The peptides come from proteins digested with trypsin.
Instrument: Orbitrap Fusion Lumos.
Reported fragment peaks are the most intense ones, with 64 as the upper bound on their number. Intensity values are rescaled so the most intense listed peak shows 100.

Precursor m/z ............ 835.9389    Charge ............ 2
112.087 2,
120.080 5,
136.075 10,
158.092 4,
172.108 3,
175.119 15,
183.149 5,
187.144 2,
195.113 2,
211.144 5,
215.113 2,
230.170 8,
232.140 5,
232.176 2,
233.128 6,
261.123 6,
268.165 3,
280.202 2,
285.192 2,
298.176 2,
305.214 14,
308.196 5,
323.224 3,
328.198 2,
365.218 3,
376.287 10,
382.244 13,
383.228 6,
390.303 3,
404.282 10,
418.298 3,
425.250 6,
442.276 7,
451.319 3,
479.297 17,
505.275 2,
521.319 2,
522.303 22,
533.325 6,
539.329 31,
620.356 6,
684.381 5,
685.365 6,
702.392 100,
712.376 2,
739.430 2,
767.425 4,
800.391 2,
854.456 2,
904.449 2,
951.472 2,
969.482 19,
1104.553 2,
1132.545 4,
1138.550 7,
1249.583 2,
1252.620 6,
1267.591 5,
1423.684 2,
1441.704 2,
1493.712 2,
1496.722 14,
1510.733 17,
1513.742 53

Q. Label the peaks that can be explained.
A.
ion	m/z
y1	175.119
y2	232.140
y4	442.276
y5	539.329
y6	702.392
y8	904.449
y10	1138.550
y11	1267.591
b1	404.282
b2	533.325
b3	620.356
b4	767.425
b5	854.456
b6	969.482
b7	1132.545
y1-NH3	158.092
y2-NH3	215.113
y3-NH3	328.198
y4-NH3	425.250
y5-NH3	522.303
y6-NH3	685.365
y7-NH3	800.391
y11-H2O	1249.583
b6-H2O	951.472
a1	376.287
a4	739.430
a7	1104.553
internal PL-CO	183.149
internal PP	195.113
internal PL	211.144
internal YP-CO	233.128
internal YP	261.123
internal PLG	268.165
internal PPL	308.196
internal PPLG	365.218
immonium R-NH3	112.087
immonium F	120.080
immonium Y	136.075
intact tag	305.214

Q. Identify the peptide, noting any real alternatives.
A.
#1 [TMTpro]-VESFSDYPPLGR (confidence 0.99)